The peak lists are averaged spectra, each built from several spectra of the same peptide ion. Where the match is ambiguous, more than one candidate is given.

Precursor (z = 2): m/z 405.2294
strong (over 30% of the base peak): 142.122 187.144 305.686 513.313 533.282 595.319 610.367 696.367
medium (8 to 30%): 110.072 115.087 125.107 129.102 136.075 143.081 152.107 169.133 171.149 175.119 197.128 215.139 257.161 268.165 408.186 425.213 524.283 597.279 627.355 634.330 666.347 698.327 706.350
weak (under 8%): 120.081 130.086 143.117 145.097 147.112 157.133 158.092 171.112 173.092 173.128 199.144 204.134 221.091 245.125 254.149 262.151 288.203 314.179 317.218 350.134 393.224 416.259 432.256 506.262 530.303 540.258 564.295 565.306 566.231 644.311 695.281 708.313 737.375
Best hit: LTAVYSR
P(correct): 99%
Calculated mass: 808.4443 Da; Protein: Uncharacterized oxidoreductase YgjR (ygjR, P42599); Protein's organism: Escherichia coli; Order not fixed by the main ion series: none
Peak identities: 175.119 y1, 262.151 y2, 425.213 y3, 524.283 y4, 595.319 y5, 696.367 y6, 215.139 b2, 158.092 y1-NH3, 245.125 y2-NH3, 408.186 y3-NH3, 197.128 b2-H2O, 268.165 b3-H2O, 187.144 a2, 136.075 imm Y

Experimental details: Species sampled: Escherichia coli. Frag. method: HCD.